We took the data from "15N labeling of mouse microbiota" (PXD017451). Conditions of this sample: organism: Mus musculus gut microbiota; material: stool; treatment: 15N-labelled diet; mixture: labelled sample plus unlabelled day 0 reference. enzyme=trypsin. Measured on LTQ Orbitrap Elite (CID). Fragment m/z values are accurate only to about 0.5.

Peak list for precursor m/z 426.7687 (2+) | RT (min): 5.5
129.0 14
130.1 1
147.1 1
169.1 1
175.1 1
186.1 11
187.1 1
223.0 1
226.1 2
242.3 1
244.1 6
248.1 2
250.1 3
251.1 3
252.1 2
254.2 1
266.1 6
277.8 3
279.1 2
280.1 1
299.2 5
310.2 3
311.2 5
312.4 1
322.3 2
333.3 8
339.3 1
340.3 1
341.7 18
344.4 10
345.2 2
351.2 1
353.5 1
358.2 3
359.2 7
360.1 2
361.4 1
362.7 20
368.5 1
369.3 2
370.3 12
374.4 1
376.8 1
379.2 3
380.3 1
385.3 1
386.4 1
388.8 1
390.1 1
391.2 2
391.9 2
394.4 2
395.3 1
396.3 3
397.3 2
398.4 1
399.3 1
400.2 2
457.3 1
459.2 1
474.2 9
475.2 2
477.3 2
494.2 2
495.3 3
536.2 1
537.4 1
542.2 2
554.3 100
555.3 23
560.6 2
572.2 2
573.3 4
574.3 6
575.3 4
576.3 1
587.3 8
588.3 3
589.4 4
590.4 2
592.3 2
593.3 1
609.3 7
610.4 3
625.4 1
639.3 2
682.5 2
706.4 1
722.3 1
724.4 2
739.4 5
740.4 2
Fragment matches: 244.1 (y2 +PK), 358.2 (y3 +N), 554.3 (y5 +PV), 682.5 (y6 +K), 341.7 (y6++), 739.4 (y7 +G), 370.3 (y7++), 299.2 (b3 +LGK), 396.3 (b4 +P), 495.3 (b5 +V), 609.3 (b6 +N), 129.0 (y1-H2O), 226.1 (y2-H2O), 379.2 (b4-NH3), 555.3 (y5 isotope), 610.4 (b6 isotope), 740.4 (y7 isotope)
What it could be:
* LGKPVNPK [confident, 99%]
Modifications: none
Chemical formula: C39H69N11O10
Precursor error: -0.0 ppm
Cleavages seen: 6 of 7
Measured neutral mass: 851.523 Da
Order not fixed by the main ion series: P7-K8